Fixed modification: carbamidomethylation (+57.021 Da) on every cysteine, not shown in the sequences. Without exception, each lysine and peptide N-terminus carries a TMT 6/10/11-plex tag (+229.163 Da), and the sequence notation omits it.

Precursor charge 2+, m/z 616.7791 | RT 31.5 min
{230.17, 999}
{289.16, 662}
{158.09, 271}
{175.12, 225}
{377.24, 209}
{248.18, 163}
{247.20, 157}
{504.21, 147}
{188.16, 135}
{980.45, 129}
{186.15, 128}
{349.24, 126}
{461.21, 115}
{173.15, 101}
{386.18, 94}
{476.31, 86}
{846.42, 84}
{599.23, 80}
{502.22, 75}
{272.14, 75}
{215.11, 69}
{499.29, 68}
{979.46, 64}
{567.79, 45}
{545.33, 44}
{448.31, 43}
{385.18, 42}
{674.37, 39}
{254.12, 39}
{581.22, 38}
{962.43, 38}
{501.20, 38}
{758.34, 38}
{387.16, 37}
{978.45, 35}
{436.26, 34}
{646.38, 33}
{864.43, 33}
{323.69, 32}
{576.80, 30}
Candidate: FVS(+79.97)EGDGGR (0.99)
Chemical formula: C46[13C]4H79N13[15N]O20P; Explained intensity: 67%; Backbone bonds with an ion: 5 of 8; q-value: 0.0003; Protein: Programmed cell death protein 4 (PDCD4, Q53EL6); Position in protein: 455-463; Taxon: Homo sapiens; Precursor neutral mass: 1231.544 Da
Interpreted peaks:
158.09 y_1-NH3
175.12 y_1
215.11 y_2-NH3
230.17 whole tag
272.14 y_3-NH3
289.16 y_3
349.24 a_1
377.24 b_1
386.18 y_4-H2O
387.16 y_4-NH3
448.31 a_2
461.21 y_5
476.31 b_2
545.33 b_3-H3PO4
567.79 prec-H3PO4^2
674.37 b_4-H3PO4
758.34 y_8-H3PO4
846.42 b_6-H3PO4

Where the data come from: The sample material stems from Homo sapiens. Sample details: strain: SGBS; material: preadipocyte cells; extract: TiO2-enriched phosphopeptides; multiplexed conditions: control and GPR146 knockdown, 3 replicates each. Digested with trypsin. The fragmentation method was HCD, and the measurements were made on Orbitrap Fusion Lumos.